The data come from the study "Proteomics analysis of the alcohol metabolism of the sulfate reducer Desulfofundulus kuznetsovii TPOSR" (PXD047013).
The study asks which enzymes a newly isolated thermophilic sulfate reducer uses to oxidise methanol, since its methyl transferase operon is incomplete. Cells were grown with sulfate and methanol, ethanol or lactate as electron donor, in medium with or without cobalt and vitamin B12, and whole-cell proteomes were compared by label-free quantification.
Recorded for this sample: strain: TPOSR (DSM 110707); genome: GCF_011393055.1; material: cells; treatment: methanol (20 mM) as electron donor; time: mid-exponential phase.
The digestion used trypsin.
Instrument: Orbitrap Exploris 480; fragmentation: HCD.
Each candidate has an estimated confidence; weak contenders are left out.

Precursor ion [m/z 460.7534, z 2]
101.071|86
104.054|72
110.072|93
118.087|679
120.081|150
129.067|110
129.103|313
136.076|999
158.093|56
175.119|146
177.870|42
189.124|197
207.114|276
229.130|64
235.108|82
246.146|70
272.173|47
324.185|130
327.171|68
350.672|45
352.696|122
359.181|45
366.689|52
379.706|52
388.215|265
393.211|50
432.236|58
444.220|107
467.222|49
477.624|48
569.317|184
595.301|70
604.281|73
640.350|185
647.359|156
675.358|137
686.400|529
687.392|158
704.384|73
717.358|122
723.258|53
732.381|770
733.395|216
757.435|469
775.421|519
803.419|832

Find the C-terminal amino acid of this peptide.
Valine, written V.

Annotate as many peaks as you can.
y1 118.087, y2 189.124, y3 246.146, y8 686.400, y9 757.435, b2 235.108, b7 675.358, b8 732.381, b9 803.419, b9-H2O++ 393.211, a2 207.114, a8 704.384, a9 775.421, int AG-CO 101.071, int AG 129.067, imm. Y 136.076

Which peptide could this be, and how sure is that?
YAGRGGLGAV
Confidence in the match: secure